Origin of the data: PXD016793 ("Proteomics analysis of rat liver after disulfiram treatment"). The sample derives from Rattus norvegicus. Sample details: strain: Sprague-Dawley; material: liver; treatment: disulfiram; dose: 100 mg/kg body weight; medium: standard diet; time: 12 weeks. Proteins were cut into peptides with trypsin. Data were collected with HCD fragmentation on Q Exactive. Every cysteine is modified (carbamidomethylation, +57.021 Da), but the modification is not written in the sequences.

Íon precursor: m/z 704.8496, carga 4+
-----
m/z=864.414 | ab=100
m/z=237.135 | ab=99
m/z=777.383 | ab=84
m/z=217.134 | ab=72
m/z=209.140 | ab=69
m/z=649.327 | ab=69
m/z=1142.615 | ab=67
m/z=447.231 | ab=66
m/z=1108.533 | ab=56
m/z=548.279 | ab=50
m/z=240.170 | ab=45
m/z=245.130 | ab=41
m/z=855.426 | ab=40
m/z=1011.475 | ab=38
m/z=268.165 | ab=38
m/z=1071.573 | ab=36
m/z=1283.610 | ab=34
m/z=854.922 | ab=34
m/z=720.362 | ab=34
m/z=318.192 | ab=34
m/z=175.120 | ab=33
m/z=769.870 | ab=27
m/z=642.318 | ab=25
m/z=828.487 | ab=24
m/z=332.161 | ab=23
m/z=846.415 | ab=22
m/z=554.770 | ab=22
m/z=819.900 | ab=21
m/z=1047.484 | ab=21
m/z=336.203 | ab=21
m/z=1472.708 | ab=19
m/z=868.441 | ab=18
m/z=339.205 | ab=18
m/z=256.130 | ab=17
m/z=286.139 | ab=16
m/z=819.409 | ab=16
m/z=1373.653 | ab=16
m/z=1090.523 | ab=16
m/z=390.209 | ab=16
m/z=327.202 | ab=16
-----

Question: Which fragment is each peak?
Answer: y(1) +R (175.120); y(4) +TGG (390.209); y(5) +G (447.231); y(6) +T (548.279); y(7) +T (649.327); y(8) +A (720.362); y(9) +G (777.383); y(10) +S (864.414); y(11) +F (1011.475); y(12) +P (1108.533); y(12)^2 (554.770); b(2) +HV (237.135); b(3) +V (336.203); b(11) (1283.610); b(11)^2 (642.318); b(14)^2 +PTG (769.870); b(15)^2 +V (819.409); b(16)^2 +A (854.922); y(10)-H2O (846.415); y(12)-H2O (1090.523); b(3)-H2O (318.192); a(2) (209.140); int FP-CO (217.134); int FP (245.130); int PTG (256.130); int VAP (268.165); int PFS (332.161); b(16)^2 13C (855.426)

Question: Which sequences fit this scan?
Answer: HVVFTAETHNFPTGVAPFSGATTGTGGR (confidence 0.99)